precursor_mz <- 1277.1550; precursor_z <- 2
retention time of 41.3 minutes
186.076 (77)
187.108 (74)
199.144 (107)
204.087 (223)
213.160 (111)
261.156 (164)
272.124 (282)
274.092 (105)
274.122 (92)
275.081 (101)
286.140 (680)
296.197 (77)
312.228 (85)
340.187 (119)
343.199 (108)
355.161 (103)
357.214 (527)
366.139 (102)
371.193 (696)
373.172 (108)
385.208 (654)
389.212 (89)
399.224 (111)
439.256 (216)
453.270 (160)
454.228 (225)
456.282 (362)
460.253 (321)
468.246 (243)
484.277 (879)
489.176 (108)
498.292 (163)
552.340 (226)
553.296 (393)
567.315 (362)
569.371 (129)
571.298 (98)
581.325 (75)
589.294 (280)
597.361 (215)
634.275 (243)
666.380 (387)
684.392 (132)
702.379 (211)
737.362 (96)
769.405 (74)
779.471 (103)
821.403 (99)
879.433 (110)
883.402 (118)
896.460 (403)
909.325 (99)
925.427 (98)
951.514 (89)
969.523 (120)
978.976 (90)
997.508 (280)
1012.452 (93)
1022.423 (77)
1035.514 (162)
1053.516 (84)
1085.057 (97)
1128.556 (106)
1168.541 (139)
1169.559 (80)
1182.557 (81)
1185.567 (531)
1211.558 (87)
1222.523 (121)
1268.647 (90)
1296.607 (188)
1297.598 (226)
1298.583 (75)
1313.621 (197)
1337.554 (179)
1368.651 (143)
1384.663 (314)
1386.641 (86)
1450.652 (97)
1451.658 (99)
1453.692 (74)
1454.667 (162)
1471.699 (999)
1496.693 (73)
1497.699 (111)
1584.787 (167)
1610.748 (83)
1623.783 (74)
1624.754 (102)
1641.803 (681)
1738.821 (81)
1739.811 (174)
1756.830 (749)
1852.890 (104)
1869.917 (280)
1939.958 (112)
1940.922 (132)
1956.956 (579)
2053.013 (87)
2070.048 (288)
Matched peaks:
ion	m/z
y2 +NK	261.156
y3 +Q	389.212
y4 +A	460.253
y5 +E	589.294
y6 +L	702.379
y7 +H[Carbamidomethyl]	896.460
y8 +T	997.508
y9 +M	1128.556
y10 +G	1185.567
y11 +Q	1313.621
y12 +A	1384.663
y13 +S	1471.699
y14 +I	1584.787
y15 +G	1641.803
y15^2	821.403
y16 +D	1756.830
y17 +I	1869.917
y18 +S	1956.956
y18^2	978.976
y19 +L	2070.048
y19^2	1035.514
y20^2 +V	1085.057
b3 +IGD	286.140
b4 +V	385.208
b5 +V	484.277
b6 +L	597.361
b7 +S	684.392
b10 +IDG	969.523
y7-17	879.433
y10-17	1168.541
y11-17	1296.607
y13-18	1453.692
y13-17	1454.667
y15-18	1623.783
y16-18	1738.821
y16-17	1739.811
y17-17	1852.890
y19-17	2053.013
b7-18	666.380
b8-18	779.471
b10-18	951.514
a4	357.214
a5	456.282
a6	569.371
p-17^2	1268.647
internal VV	199.144
internal VL	213.160
internal GDV	272.124
internal VVL	312.228
internal GDVV	371.193
internal SIDG	373.172
internal IDGI	399.224
What it could be:
* IGDVVLSIDGISAQGMTH[Carbamidomethyl]LEAQNK	0.90
Mods: carbamidomethylation on H18
Chemical formula: C108H181N31O38S
Precursor error: +2.0 ppm
Explained intensity: 69%
Bonds covered: 20 of 23
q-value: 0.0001
Protein match: PDZ and LIM domain 5 (PDLIM5, A0A8D1KNL1)
Location: 46-69
Taxon: Sus scrofa
Precursor neutral mass: 2552.295 Da
Stretches of unproven order: I1-D3, N23-K24

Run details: The sample was obtained from Sus scrofa domesticus. Decellularized porcine heart extracellular matrix (HEM) hydrogel, used as a scaffold for engineered human cardiac tissues, was profiled by bottom-up proteomics. The design tests reproducibility across production batches from one donor (A#1–A#3) and across different donor hearts (A, B, C). Porcine hearts decellularized and processed to ECM hydrogel; bottom-up proteomics digestion; LC-MS/MS on Q Exactive HF. Experimental condition: material: decellularized heart extracellular matrix hydrogel. The digest was prepared with trypsin. How were the spectra acquired? On Q Exactive HF, using HCD.